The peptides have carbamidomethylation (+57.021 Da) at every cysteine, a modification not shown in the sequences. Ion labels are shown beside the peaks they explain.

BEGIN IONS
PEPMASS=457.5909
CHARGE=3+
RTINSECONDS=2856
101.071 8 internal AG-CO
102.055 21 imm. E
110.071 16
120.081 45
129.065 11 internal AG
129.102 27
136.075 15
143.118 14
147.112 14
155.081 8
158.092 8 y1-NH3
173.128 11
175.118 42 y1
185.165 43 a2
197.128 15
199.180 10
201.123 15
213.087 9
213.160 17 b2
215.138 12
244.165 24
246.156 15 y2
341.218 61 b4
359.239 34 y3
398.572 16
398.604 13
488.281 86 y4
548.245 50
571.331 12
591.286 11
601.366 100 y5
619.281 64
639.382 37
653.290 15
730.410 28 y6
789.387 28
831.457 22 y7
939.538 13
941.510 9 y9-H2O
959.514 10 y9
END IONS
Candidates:
* LVAGAGATEIELAR (prob. 99%)
Elemental formula: C59H103N17O20
Calculated mass: 1369.7565 Da
Source protein: T-complex protein 1 subunit theta (G4VPS5)
Position in protein: 408-421
Residues whose order the peaks leave open: L1-V2, A3-G4, G6-A7

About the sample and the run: The sample derives from Schistosoma mansoni. Sample conditions: material: esophageal fragment of adult worm; time: adult, 45 days after mouse infection. Peptides were generated by digestion with trypsin. Instrument of acquisition: Q Exactive HF.